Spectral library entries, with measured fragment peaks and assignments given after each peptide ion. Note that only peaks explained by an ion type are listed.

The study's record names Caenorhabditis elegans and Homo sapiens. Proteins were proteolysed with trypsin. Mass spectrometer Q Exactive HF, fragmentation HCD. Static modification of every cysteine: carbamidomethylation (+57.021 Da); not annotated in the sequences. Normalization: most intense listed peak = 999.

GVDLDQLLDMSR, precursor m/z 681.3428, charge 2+
101.0712 56 immonium Q
112.0874 25 immonium R-NH3
129.1024 999 a2
157.0972 651 b2
158.0903 28 y1-NH3
175.1193 228 y1
199.1803 64 LL-CO internal
201.1235 421 DL-CO internal
215.1031 46 VD internal
227.1759 47 LL internal
229.1183 263 DL internal
242.1503 56 QL internal
244.0931 147 DQ internal
245.1249 85 y2-NH3
262.1509 151 y2
272.1241 883 b3
342.2032 32 LLD internal
344.1453 137 DLD internal
357.1758 101 LDQ internal
357.2151 68 a4
376.1629 39 y3-NH3
385.2118 45 b4
393.1912 552 y3
422.7225 42 y7-H2O++
470.2578 32 LDQL internal
482.2198 28 b5-H2O
500.2350 35 b5
508.2184 378 y4
604.2781 24 y5-NH3
621.3032 563 y5
734.3872 407 y6
844.4348 60 y7-H2O
845.4194 187 y7-NH3
862.4470 358 y7
960.4497 46 y8-NH3
977.4736 633 y8
1090.5564 153 y9
1205.5828 262 y10
Estimated confidence: 0.99

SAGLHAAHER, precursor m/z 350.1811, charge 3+
84.0448 24 immonium E-H2O
86.0971 200 immonium L/I
102.0551 33 immonium E
110.0716 692 immonium H
112.0868 44 immonium R-NH3
115.0868 34 AA-CO internal
131.0816 999 a2
143.0820 19 AA internal
143.1180 149 GL-CO internal
158.0925 22 y1-NH3
159.0766 205 b2
171.1123 27 GL internal
175.1192 230 y1
181.1084 69 HA-CO internal
209.1039 150 HA internal
216.0988 24 b3
221.1131 42 y3++
223.1544 30 LH-CO internal
251.1500 47 LH internal
280.1402 42 HAA internal
292.1497 25 y5++
297.4898 26 y8+++
304.1599 58 y2
308.1707 145 GLH internal
352.1685 23 y6-NH3++
360.6801 704 y6++
379.2089 50 AGLH internal
417.2180 34 y7++
441.2226 94 y3
445.7331 147 y8++
472.2502 18 y9-H2O++
481.2503 63 y9++
512.2584 289 y4
566.2656 47 y5-NH3
583.2949 500 y5
720.3536 102 y6
Estimated confidence: 0.99

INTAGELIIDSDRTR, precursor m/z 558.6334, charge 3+
175.1192 518 y1
211.1084 289 b2-NH3
228.1345 595 b2
276.1656 179 y2
300.1546 290 GEL internal
311.1721 261 b3-H2O
317.6669 428 y5++
432.2685 348 y3
544.8067 398 y9++
634.3282 252 y5
637.8393 912 y11++
673.3556 646 y12++
723.8812 999 y13++
771.8932 177 y14-H2O++
772.3962 346 y14-NH3++
780.9032 591 y14++
845.4109 188 y7-NH3
Estimated confidence: 0.99

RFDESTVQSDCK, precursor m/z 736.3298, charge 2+
102.0555 58 immonium E
129.1026 646 y1-H2O
130.0866 234 y1-NH3
133.0425 204 immonium C(cam)
147.1128 653 y1
201.1224 119 TV internal
289.1315 70 y2-H2O
290.1154 113 y2-NH3
307.1433 999 y2
409.1921 90 b7-H2O++
419.2018 171 b3
422.1712 111 y3
509.1997 243 y4
548.2431 106 b4
635.2803 71 b5
637.2605 112 y5
718.3310 182 y6-H2O
727.3201 166 precursor-H2O++
727.8115 147 precursor-NH3++
807.3993 126 a7
835.3954 249 b7
924.3952 60 y8
935.4568 94 a8
963.4426 190 b8
1053.4705 60 y9
1148.4768 98 b10-NH3
1165.5109 662 b10
1325.5266 68 b11
Estimated confidence: 0.99

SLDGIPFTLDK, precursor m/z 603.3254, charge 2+
84.0813 97 immonium K-NH3
86.0971 626 immonium L/I
120.0812 236 immonium F
129.1024 186 y1-H2O
130.0866 171 y1-NH3
143.1179 266 GI-CO internal
147.1129 304 y1
171.1128 146 GI internal
173.1287 999 a2
187.1445 36 TL-CO internal
201.1238 338 b2
215.1395 60 TL internal
217.1343 98 PF-CO internal
221.1288 153 FT-CO internal
229.1178 56 LD internal
245.1302 101 PF internal
249.1223 97 FT internal
262.1403 87 y2
286.1403 78 LDG internal
316.1508 85 b3
328.1661 83 PFT-H2O internal
346.1760 165 PFT internal
355.1622 78 b4-H2O
373.1738 119 b4
375.2216 69 y3
458.2626 75 y4-H2O
476.2726 131 y4
574.2890 119 PFTLD internal
702.3802 51 y6-H2O
720.3945 479 y6
Estimated confidence: 0.99

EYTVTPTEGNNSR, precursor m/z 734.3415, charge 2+
102.0555 63 a1
136.0757 209 immonium Y
171.1129 50 TP-CO internal
173.1286 129 TV-CO internal
175.1195 159 y1
183.1131 70 TV-H2O internal
199.1085 57 TP internal
201.1236 243 TV internal
265.1185 336 a2
275.1032 124 b2-H2O
293.1133 155 b2
302.1721 70 TVT internal
376.1501 350 b3-H2O
394.1613 174 b3
437.7054 121 y8++
475.2166 87 b4-H2O
488.2297 76 y9++
547.2580 142 y5
576.2689 51 b5-H2O
676.3036 64 y6
777.3445 92 y7
856.3866 49 y8-H2O
857.3804 52 y8-NH3
874.4027 999 y8
975.4499 486 y9
1074.5165 147 y10
1175.5656 116 y11
Estimated confidence: 0.99